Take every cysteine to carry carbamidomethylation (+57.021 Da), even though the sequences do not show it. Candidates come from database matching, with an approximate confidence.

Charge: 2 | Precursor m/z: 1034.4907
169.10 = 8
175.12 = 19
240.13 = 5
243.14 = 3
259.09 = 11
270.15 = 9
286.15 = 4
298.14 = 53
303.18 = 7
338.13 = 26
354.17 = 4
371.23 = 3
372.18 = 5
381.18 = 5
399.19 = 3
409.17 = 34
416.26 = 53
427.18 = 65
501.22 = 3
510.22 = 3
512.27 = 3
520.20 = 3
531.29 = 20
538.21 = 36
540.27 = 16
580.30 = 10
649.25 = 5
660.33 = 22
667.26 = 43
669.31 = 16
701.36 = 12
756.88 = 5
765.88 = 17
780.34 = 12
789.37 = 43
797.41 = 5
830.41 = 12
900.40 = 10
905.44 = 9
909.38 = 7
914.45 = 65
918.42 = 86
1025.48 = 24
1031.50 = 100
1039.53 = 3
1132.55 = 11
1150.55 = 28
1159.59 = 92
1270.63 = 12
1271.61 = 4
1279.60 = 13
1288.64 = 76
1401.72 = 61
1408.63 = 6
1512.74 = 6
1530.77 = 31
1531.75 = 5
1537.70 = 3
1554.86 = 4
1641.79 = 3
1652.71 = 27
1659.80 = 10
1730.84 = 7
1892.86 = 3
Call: [Gln->pyro-Glu]-QEPAEELEKLEEEDLQR
Probability correct: 0.99
Not ruled out: -
PTMs: cyclisation to pyroglutamate on the N-terminus
Molecular formula: C87H138N22O36
Calculated mass: 2066.9644 Da
Precursor error: +1.2 ppm
Bonds covered: 15 of 16
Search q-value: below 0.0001
From protein: BTB domain transcription factor (SMACR_00291, A0A8S9A470)
Order not fixed by the main ion series: Q1-E2
Identified fragments:
ion	m/z
internal PA	169.10
y1	175.12
internal EL	243.14
internal EE	259.09
y2-NH3	286.15
internal EPA	298.14
y2	303.18
b3	338.13
internal EEL-H2O	354.17
internal LEK	371.23
internal EEL	372.18
a4	381.18
b4	409.17
y3	416.26
internal EPAE	427.18
a5	510.22
b5-H2O	520.20
y4	531.29
b5	538.21
internal PAEEL	540.27
y9++	580.30
b6-H2O	649.25
y5	660.33
b6	667.26
internal PAEELE	669.31
y11++	701.36
y12-H2O++	756.88
y12++	765.88
b7	780.34
y6	789.37
y13++	830.41
y7-H2O	900.40
y15-H2O++	905.44
b8	909.38
y15++	914.45
y7	918.42
precursor-H2O++	1025.48
y8	1031.50
b10-H2O	1132.55
b10	1150.55
y9	1159.59
y10-H2O	1270.63
y10-NH3	1271.61
b11	1279.60
y10	1288.64
y11	1401.72
b12	1408.63
y12-H2O	1512.74
y12	1530.77
b13	1537.70
y13-H2O	1641.79
b14	1652.71
y13	1659.80
y14	1730.84

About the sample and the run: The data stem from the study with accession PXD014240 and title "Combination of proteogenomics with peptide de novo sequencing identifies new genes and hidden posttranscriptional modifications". The sample is from Sordaria macrospora. Recorded for this sample: strain: R19027 (wild type); genotype: wild type; genome: PRJNA391581; material: mycelium; time: 7 days; medium: BMM liquid medium; method: trypsin digestion, pH 8. Digestion of the proteins employed trypsin.